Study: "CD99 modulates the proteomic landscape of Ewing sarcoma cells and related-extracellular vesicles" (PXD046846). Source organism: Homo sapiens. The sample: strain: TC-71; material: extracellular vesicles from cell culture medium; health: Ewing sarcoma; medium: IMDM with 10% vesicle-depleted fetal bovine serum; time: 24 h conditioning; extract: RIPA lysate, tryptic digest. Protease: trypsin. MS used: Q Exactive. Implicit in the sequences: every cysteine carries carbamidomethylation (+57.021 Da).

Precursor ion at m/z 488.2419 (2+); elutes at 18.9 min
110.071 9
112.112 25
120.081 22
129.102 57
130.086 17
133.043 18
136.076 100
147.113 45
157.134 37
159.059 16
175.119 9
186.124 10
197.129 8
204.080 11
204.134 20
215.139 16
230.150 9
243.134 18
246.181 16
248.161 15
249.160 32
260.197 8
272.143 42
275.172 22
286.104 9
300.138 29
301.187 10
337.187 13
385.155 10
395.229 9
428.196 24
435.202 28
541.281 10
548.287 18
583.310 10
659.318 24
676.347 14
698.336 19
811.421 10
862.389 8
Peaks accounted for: 112.112 (a(1)), 129.102 (y(1)-H2O), 130.086 (y(1)-NH3), 133.043 (Imm-C(cam)), 147.113 (y(1)), 186.124 (y(2)-H2O), 204.134 (y(2)), 272.143 (a(2)), 275.172 (y(3)), 300.138 (b(2)), 428.196 (b(3)), 435.202 (y(4)), 541.281 (b(4)), 548.287 (y(5)), 659.318 (y(6)-NH3), 676.347 (y(6))
Ranking:
- [Delta:H(2)C(2)]-LCQLCAGK (strong, 90%)
Share of listed intensity explained: 49%
Backbone bonds with an ion: 6 of 7
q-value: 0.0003
Protein match: Serotransferrin (TF, Q29443)
Residues: 188-195
Residues the ladder does not order: L1-C2